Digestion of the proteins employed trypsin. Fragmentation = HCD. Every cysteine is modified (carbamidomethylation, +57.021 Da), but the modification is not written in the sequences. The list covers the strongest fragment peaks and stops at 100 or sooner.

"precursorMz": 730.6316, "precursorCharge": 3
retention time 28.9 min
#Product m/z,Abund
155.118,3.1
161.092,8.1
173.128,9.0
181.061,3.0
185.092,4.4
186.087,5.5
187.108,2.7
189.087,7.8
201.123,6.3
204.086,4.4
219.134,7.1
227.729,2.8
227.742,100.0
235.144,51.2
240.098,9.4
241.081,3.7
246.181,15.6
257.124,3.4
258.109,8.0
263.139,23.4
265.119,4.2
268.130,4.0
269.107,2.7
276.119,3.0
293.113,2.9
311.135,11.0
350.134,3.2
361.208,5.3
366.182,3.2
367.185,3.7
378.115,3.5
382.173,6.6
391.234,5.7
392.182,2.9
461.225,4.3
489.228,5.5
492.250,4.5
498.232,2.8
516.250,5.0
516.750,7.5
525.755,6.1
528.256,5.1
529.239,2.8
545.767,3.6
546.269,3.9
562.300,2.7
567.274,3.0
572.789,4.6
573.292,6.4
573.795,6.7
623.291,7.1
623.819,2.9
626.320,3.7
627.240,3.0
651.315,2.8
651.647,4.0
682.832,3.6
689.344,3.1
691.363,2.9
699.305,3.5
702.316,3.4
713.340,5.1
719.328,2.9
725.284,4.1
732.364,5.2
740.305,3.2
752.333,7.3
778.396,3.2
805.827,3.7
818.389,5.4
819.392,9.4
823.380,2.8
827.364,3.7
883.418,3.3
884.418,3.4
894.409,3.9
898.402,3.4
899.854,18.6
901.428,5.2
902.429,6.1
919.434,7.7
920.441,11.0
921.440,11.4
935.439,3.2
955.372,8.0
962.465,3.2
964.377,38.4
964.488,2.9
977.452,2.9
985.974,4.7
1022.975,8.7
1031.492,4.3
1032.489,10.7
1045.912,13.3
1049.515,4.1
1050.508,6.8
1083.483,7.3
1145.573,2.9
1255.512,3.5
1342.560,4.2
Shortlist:
1) VYEGMMHSSCQQEMMDVK [very high]
Molecular formula: C88H140N24O31S5
Monoisotopic mass: 2188.8720 Da
Precursor error: +0.4 ppm
Matched intensity: 30%
Bonds covered: 11 of 17
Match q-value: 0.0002
Stretches of unproven order: G4-M5, H7-S8, S9-Q12, V17-K18
Ion assignments:
235.144 a2
964.377 y16++
263.139 b2
899.854 y15++
246.181 y2
1045.912 y17++
955.372 y16-H2O++
752.333 y6
623.291 y5
361.208 y3
492.250 y4
805.827 y13++
378.115 int(MMD)
1255.512 y10
740.305 y12++
350.134 int(YEG)
392.182 b3
Probably mixed in: QQAAFYGQTLGQAQAHSQEQ (3+, m/z 731.01): b2 257.124, y2 276.119, b5 546.269, y6 699.305, y7 827.364, b8 894.409, y8 898.402, y10 1083.483